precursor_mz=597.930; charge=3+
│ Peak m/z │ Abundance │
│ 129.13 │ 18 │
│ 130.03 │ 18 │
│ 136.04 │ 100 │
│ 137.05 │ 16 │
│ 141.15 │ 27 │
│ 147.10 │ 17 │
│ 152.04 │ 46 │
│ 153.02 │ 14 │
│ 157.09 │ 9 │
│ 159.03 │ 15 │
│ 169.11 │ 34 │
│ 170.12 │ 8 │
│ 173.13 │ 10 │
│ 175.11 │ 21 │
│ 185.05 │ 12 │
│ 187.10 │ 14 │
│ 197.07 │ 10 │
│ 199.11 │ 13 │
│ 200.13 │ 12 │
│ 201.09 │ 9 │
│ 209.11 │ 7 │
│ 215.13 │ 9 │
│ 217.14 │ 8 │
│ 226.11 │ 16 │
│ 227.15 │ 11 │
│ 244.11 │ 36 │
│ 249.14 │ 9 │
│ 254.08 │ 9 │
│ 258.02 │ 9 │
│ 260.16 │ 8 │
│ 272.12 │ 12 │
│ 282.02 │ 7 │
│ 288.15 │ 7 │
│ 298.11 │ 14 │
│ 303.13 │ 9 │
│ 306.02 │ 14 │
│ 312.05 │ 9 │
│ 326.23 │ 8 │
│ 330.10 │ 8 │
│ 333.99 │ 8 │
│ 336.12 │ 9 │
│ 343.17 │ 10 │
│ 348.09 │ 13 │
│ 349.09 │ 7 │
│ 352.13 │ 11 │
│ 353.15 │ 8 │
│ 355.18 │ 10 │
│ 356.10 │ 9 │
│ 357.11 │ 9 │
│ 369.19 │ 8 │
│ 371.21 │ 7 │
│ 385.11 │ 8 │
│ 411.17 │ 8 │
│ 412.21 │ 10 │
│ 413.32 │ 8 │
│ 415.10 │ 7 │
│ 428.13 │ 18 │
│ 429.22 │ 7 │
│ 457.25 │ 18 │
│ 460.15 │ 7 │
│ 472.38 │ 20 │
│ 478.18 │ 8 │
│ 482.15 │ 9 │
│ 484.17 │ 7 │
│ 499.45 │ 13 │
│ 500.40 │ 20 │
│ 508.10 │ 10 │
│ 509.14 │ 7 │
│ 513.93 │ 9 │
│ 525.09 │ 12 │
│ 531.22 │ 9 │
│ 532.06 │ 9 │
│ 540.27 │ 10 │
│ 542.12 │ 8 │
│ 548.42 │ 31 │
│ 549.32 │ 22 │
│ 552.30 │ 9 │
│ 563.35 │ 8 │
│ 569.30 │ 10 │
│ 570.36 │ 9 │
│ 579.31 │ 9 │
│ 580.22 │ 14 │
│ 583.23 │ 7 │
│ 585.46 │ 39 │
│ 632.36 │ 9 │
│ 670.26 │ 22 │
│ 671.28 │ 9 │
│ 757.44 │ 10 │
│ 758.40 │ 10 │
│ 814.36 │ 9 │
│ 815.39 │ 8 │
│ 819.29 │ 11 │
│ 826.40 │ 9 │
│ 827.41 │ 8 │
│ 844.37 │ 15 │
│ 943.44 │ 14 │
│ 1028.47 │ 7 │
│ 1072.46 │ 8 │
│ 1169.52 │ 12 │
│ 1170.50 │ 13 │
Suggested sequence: S[+79.9663]VENLPECGITHEQR
P(correct): 99%
Next best: none
Modified residues: phosphorylation on S1
Formula: C70H115N22O29PS
Monoisotopic mass: 1790.7659 Da
Share of listed intensity explained: 22%
Cleavages seen: 7 of 14
Protein: Phosphatidylinositol 4-kinase beta (Pi4kb, Q8BKC8)
Protein positions: 428-442
Precursor neutral mass: 1790.768 Da
Order not shown by the fragments: S1-L5, C8-I10, H12-E13
Ions assigned:
| m/z | ion |
|---|---|
| 152.04 | y2²⁺ |
| 157.09 | y1-H2O |
| 169.11 | b2-H3PO4 |
| 175.11 | y1 |
| 249.14 | b2-H2O |
| 298.11 | b3-H3PO4 |
| 303.13 | y2 |
| 415.10 | y3-NH3 |
| 472.38 | y8²⁺ |
| 563.35 | b11-H3PO4²⁺ |
| 569.30 | y4 |
| 585.46 | y10²⁺ |
| 670.26 | y5 |
| 671.28 | y5 iso1 |
| 943.44 | y8 |
| 1072.46 | y9 |
| 1169.52 | y10 |

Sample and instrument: The material is from Mus musculus. Instrument for these spectra: Orbitrap Fusion Lumos. Expect fragment mass errors of up to 0.5 m/z.